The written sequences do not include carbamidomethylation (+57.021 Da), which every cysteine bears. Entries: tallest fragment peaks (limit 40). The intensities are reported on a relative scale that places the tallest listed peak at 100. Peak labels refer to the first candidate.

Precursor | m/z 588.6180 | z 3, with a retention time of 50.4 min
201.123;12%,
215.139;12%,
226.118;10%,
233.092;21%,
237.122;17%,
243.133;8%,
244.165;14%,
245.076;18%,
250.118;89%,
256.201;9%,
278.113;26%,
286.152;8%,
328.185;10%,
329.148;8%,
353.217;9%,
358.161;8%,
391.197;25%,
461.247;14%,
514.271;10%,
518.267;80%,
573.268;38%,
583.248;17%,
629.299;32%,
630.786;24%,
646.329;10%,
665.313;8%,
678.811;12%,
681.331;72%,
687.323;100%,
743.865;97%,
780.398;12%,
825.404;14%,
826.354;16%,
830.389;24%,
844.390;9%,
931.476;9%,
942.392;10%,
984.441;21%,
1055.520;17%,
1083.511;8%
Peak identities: 461.247 is y4, 518.267 is y5, 681.331 is y6, 780.398 is y7, 630.786 is y11++, 687.323 is y12++, 743.865 is y13++, 825.404 is y14++, 278.113 is b2, 391.197 is b3, 984.441 is b8, 1083.511 is b9, 286.152 is y2-NH3, 678.811 is y12-NH3++, 250.118 is a2, 1055.520 is a9
Candidate: NYILDQTNVYGSAQR with a sodium ion in place of a proton (+21.982 Da); the site is not settled
Confidence: 90%
Organism: Homo sapiens

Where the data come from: Material from Homo sapiens was analysed. Experimental condition: strain: HEK293T; material: cells; genotype: wild type. Proteins were subjected to digestion with trypsin. MS2 spectra: HCD, acquired on Q Exactive.